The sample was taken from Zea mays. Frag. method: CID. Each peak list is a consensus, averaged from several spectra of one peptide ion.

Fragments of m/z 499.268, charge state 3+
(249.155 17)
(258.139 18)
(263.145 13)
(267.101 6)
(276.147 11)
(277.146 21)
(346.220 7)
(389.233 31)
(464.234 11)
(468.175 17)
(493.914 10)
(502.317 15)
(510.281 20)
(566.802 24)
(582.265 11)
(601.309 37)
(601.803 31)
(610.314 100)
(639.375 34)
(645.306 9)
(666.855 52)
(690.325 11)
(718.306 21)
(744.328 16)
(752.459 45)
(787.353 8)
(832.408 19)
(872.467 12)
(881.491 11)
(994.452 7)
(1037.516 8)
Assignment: YISNHELHIIEK
ID confidence: 0.99
Explained intensity: 76%; Backbone bonds with an ion: 9 of 11; Order not fixed by the main ion series: N4-H5, E11-K12
Ions assigned: 249.155 = a2, 258.139 = y2-H2O, 267.101 = internal HE, 276.147 = y2, 277.146 = b2, 389.233 = y3, 468.175 = internal SNHE, 502.317 = y4, 566.802 = y9++, 601.309 = y10-H2O++, 601.803 = b10-H2O++, 610.314 = y10++, 639.375 = y5, 666.855 = y11++, 744.328 = b6, 752.459 = y6, 881.491 = y7, 994.452 = b8